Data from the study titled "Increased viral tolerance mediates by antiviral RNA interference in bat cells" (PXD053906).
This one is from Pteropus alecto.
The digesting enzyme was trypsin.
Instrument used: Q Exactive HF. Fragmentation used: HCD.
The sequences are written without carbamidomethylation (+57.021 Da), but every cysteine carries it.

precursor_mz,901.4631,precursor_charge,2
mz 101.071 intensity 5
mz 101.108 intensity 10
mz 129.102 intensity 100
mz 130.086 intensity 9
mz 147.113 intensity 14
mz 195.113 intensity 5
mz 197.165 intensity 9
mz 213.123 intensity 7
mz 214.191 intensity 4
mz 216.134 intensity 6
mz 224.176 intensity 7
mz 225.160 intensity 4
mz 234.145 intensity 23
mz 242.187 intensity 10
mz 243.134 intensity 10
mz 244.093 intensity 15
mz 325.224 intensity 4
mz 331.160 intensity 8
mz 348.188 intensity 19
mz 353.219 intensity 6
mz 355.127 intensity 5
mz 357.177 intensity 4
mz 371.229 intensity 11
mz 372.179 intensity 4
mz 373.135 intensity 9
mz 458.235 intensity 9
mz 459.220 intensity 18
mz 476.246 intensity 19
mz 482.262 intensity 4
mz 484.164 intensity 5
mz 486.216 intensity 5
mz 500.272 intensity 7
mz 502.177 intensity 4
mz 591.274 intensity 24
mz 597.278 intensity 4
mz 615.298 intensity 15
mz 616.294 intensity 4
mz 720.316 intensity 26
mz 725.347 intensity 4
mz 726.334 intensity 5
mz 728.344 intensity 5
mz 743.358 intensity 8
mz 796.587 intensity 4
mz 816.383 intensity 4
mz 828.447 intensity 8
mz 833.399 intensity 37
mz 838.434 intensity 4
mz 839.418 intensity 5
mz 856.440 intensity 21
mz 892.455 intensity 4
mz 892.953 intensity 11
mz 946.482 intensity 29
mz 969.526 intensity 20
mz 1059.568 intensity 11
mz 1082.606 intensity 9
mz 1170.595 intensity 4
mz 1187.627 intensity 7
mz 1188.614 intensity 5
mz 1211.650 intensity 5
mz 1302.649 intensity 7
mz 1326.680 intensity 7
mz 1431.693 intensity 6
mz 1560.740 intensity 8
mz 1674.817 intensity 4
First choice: KLEEDQIILEDQNSK
Est. probability: 99%
Mods: none
Cleavages seen: 13 of 14
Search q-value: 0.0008
Protein: Myosin-9 (PAL_GLEAN10015410, L5KG11)
Species: Pteropus alecto
What each peak is:
| m/z | ion |
|---|---|
| 101.071 | imm(Q) |
| 101.108 | a1 |
| 129.102 | y1-H2O |
| 130.086 | y1-NH3 |
| 147.113 | y1 |
| 214.191 | a2 |
| 216.134 | y2-H2O |
| 224.176 | b2-H2O |
| 225.160 | b2-NH3 |
| 234.145 | y2 |
| 242.187 | b2 |
| 243.134 | int. LE |
| 244.093 | int. DQ |
| 331.160 | y3-NH3 |
| 348.188 | y3 |
| 353.219 | b3-H2O |
| 355.127 | int. EDQ-H2O |
| 357.177 | int. DQI |
| 371.229 | b3 |
| 372.179 | int. LEE |
| 373.135 | int. EDQ |
| 458.235 | y4-H2O |
| 459.220 | y4-NH3 |
| 476.246 | y4 |
| 482.262 | b4-H2O |
| 486.216 | int. EDQI |
| 500.272 | b4 |
| 502.177 | int. EEDQ |
| 591.274 | y5 |
| 615.298 | b5 |
| 720.316 | y6 |
| 725.347 | b6-H2O |
| 726.334 | b6-NH3 |
| 743.358 | b6 |
| 828.447 | a7 |
| 833.399 | y7 |
| 838.434 | b7-H2O |
| 839.418 | b7-NH3 |
| 856.440 | b7 |
| 892.455 | p-H2O++ |
| 892.953 | p-NH3++ |
| 946.482 | y8 |
| 969.526 | b8 |
| 1059.568 | y9 |
| 1082.606 | b9 |
| 1170.595 | y10-NH3 |
| 1187.627 | y10 |
| 1211.650 | b10 |
| 1302.649 | y11 |
| 1326.680 | b11 |
| 1431.693 | y12 |
| 1560.740 | y13 |